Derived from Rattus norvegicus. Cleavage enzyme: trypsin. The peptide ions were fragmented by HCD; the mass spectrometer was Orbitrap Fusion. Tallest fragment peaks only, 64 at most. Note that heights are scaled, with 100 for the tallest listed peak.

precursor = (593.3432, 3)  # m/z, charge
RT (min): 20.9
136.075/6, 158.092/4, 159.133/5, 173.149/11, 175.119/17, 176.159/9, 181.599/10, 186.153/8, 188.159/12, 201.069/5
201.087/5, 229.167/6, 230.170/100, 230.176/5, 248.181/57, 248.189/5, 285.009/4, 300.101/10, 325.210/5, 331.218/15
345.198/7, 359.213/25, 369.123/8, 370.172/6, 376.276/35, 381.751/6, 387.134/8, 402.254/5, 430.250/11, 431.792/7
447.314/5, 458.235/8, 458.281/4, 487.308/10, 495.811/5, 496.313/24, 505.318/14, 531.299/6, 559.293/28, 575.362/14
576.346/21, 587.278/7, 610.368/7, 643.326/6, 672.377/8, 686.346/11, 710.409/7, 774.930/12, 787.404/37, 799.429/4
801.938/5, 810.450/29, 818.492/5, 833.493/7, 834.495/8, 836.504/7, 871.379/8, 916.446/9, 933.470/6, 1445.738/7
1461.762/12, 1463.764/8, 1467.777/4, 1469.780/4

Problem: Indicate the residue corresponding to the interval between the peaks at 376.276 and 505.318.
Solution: Spacing 129.042 -> glutamate (E), residue mass 129.043.

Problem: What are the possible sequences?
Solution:
#1 [TMT6plex]-EAELDEK[TMT6plex]EK[TMT6plex]	almost certain

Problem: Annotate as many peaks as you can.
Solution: 230.170 -> cleaved tag, 787.404 -> b(5), 376.276 -> y(1), 559.293 -> b(3), 359.213 -> b(1), 496.313 -> y(4)++, 331.218 -> a(1), 505.318 -> y(2), 430.250 -> b(2), 487.308 -> y(2)-H2O, 916.446 -> b(6), 672.377 -> b(4), 431.792 -> y(3)++, 710.409 -> y(8)++, 610.368 -> y(6)++, 531.299 -> a(3), 402.254 -> a(2)